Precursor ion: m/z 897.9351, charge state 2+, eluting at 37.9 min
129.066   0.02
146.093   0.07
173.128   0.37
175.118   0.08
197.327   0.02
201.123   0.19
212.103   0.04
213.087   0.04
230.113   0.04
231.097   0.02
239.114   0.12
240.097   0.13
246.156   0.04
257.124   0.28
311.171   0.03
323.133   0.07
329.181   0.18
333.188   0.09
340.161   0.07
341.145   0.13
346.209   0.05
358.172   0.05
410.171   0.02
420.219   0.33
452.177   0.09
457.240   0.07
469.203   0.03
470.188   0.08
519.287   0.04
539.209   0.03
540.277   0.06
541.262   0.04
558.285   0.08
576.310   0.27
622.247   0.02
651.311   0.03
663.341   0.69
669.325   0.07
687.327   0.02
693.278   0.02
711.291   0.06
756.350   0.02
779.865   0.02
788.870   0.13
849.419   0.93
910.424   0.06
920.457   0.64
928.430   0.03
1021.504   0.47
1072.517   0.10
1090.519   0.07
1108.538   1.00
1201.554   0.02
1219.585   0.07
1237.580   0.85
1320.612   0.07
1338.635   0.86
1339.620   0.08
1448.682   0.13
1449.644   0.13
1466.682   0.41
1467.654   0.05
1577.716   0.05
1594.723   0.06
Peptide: SIQQTESTAWSGVSSAR (almost certain)
Mods: none
Theoretical neutral mass: 1793.8544 Da
Precursor error: +0.7 ppm
Share of listed intensity explained: 85%
Organism: Sordaria macrospora
Measured neutral mass: 1793.856 Da
Annotation:
  173.13 a2
  175.12 y1
  201.12 b2
  212.10 int. QT-H2O
  213.09 int. TE-H2O
  230.11 int. QT
  231.10 int. TE
  246.16 y2
  257.12 int. QQ
  311.17 b3-H2O
  329.18 b3
  333.19 y3
  340.16 int. QQT-H2O
  358.17 int. QQT
  420.22 y4
  457.24 b4
  519.29 y5
  540.28 b5-H2O
  541.26 b5-NH3
  558.29 b5
  576.31 y6
  663.34 y7
  669.33 b6-H2O
  687.33 b6
  756.35 b7-H2O
  788.87 y15-H2O++
  849.42 y8
  920.46 y9
  928.43 b9-H2O
  1021.50 y10
  1090.52 y11-H2O
  1108.54 y11
  1201.55 b11-H2O
  1237.58 y12
  1320.61 y13-H2O
  1338.64 y13
  1448.68 y14-H2O
  1466.68 y14
  1577.72 y15-NH3

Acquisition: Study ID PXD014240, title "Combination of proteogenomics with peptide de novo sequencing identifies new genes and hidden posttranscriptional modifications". The sample derives from Sordaria macrospora. Recorded for this sample: strain: R19027 (wild type); genotype: wild type; genome: PRJNA391581; material: mycelium; time: 7 days; medium: BMM liquid medium; method: trypsin digestion, pH 8. The peptides come from proteins digested with trypsin.